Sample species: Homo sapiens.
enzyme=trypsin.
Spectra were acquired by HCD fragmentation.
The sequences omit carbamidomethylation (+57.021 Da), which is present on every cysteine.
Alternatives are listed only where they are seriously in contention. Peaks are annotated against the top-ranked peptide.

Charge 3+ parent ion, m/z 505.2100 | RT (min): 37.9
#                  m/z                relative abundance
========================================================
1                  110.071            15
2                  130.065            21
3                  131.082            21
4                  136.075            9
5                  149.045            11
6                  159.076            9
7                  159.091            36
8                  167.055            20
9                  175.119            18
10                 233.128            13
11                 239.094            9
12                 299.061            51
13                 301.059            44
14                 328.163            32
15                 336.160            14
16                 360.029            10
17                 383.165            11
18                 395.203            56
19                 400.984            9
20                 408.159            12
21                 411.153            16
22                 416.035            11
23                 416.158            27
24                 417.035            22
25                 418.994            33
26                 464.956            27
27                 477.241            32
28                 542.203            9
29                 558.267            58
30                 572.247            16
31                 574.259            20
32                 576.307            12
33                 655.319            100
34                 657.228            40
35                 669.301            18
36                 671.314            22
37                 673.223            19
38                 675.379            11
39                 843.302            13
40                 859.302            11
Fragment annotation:
immonium H	110.071
a2	131.082
immonium Y	136.075
b2	159.076
immonium W	159.091
y1	175.119
y5²⁺	328.163
y3	395.203
y4	558.267
y5	655.319
b6	673.223
b7	859.302
Match: SADHM(+15.99)DWPYGYR, probability 0.95
Theoretical neutral mass: 1512.6092 Da | Intensity explained: 41% | Source protein: Lysyl oxidase homolog 4 (LOXL4, Q96JB6) | Measured neutral mass: 1512.608 Da | Order not shown by the fragments: S1-A2, D3-D6, G10-Y11